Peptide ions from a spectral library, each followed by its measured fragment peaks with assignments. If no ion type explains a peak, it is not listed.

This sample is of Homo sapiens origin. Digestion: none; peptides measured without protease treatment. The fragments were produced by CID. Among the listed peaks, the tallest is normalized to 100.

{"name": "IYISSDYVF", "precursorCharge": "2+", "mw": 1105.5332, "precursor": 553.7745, "mz": [166.086, 265.154, 378.164, 390.237, 679.328, 717.307, 842.388, 923.445, 941.458], "intensity": [12, 4, 2, 2, 6, 2, 9, 8, 100], "ion": ["y_1", "y_2", "DYV internal", "b_3", "b_6", "y_6", "b_7", "b_8-18", "b_8"]}
Certainty: very high

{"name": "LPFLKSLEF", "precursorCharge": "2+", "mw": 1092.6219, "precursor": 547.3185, "mz": [166.085, 211.143, 245.127, 277.117, 358.211, 442.248, 443.300, 455.773, 464.777, 471.295, 490.774, 599.391, 623.337, 718.410, 736.422, 799.506, 883.490, 928.548, 980.540], "intensity": [6, 5, 2, 9, 6, 8, 2, 2, 7, 2, 100, 2, 18, 6, 18, 3, 40, 28, 8], "ion": ["y_1", "b_2", "PF internal", "y_2-18", "b_3", "y_7^2", "a_4", "b_8-18^2", "b_8^2", "b_4", "y_8^2", "b_5", "y_5", "y_6-18", "y_6", "b_7", "y_7", "b_8", "y_8"]}
Certainty: very high

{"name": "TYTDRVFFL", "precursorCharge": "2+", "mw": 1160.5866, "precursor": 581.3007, "mz": [237.122, 265.117, 267.148, 279.169, 295.143, 394.212, 426.237, 433.213, 442.218, 449.244, 506.746, 515.751, 521.771, 525.306, 637.293, 681.407, 718.350, 736.361, 796.434, 865.417, 879.472, 883.428, 897.480, 1012.487, 1030.496], "intensity": [24, 15, 5, 43, 11, 1, 14, 3, 2, 2, 68, 53, 2, 4, 11, 3, 3, 31, 8, 12, 3, 100, 70, 5, 25], "ion": ["a_2", "b_2", "FF-28 internal", "y_2", "FF internal", "VFF internal", "y_3", "b_7-18^2", "b_7^2", "y_7^2", "b_8-18^2", "b_8^2", "y_8-18^2", "y_4", "b_5", "y_5", "b_6-18", "b_6", "y_6", "b_7-18", "y_7-18", "b_7", "y_7", "b_8-18", "b_8"]}
Certainty: very high

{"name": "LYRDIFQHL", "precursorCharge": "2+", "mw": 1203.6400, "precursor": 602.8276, "mz": [249.158, 251.149, 269.160, 379.207, 380.190, 397.218, 433.254, 464.751, 468.749, 526.277, 528.273, 528.768, 537.278, 544.285, 546.284, 548.281, 633.368, 657.370, 661.365, 754.388, 772.397, 780.437, 808.433, 908.496, 911.472, 919.466, 928.500, 936.491, 1073.552], "intensity": [1, 7, 21, 3, 5, 1, 4, 1, 1, 1, 9, 10, 85, 7, 56, 18, 2, 8, 11, 1, 5, 1, 23, 4, 1, 2, 3, 100, 2], "ion": ["a_2", "y_2-18", "y_2", "y_3-18", "y_3-17", "y_3", "b_3", "y_7^2", "b_7^2", "y_4-18", "b_8-18^2", "b_8-17^2", "b_8^2", "y_4", "y_8^2", "b_4", "a_5", "y_5", "b_5", "y_6-18", "y_6", "a_6", "b_6", "a_7", "y_7-17", "b_7-17", "y_7", "b_7", "b_8"]}
Certainty: very high

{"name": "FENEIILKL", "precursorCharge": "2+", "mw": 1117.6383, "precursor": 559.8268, "mz": [242.185, 249.123, 260.196, 277.117, 355.269, 373.280, 486.363, 494.277, 520.203, 599.449, 633.287, 746.370, 841.442, 842.429, 842.532, 859.453, 987.546], "intensity": [20, 17, 43, 34, 15, 20, 30, 33, 9, 9, 31, 45, 5, 36, 54, 100, 14], "ion": ["y_2-18", "a_2", "y_2", "b_2", "y_3-18", "y_3", "y_4", "b_8^2", "b_4", "y_5", "b_5", "b_6", "b_7-18", "b_7-17", "y_7", "b_7", "b_8"]}
Certainty: very high